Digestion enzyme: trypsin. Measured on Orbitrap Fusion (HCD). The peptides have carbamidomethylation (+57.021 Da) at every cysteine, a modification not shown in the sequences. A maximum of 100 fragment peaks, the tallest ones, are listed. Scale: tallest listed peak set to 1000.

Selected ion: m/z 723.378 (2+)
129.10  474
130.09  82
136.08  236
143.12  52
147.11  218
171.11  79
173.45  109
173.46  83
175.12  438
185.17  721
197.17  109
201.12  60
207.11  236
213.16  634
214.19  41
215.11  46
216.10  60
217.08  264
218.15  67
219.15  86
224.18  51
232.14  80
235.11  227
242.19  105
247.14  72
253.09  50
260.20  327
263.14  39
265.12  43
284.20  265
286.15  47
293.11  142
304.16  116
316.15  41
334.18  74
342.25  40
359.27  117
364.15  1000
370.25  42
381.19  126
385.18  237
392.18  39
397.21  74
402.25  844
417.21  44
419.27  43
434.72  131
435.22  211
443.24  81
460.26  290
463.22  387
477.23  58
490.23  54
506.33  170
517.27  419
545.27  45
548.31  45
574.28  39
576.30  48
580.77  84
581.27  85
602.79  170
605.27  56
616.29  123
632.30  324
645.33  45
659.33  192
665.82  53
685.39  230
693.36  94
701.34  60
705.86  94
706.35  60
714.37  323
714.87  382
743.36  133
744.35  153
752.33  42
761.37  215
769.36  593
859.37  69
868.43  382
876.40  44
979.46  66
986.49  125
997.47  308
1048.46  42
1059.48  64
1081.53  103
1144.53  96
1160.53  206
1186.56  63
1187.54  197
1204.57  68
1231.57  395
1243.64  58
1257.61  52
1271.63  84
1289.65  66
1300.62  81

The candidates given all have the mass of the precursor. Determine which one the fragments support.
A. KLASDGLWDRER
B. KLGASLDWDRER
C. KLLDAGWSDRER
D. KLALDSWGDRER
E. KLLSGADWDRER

B
Count the b and y ions that match: 11 for A, 14 for B, 9 for C, 10 for D and 12 for E.

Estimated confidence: secure, 99%
Peak labels:
ion	m/z
y1	175.12
a2	214.19
int GAS	216.10
b2-H2O	224.18
b2	242.19
y2-H2O	286.15
y2	304.16
int SLD	316.15
a4	342.25
b4	370.25
y3-NH3	443.24
y3	460.26
y9²⁺	574.28
y10²⁺	602.79
y11²⁺	659.33
b7	685.39
precursor-H2O²⁺	714.37
precursor-NH3²⁺	714.87
y5-H2O	743.36
y5-NH3	744.35
y5	761.37
y6-NH3	859.37
y6	876.40
b9	986.49
y8-NH3	1059.48
y10-H2O	1186.56
y10-NH3	1187.54
y10	1204.57
a11	1243.64
b11	1271.63
y11-NH3	1300.62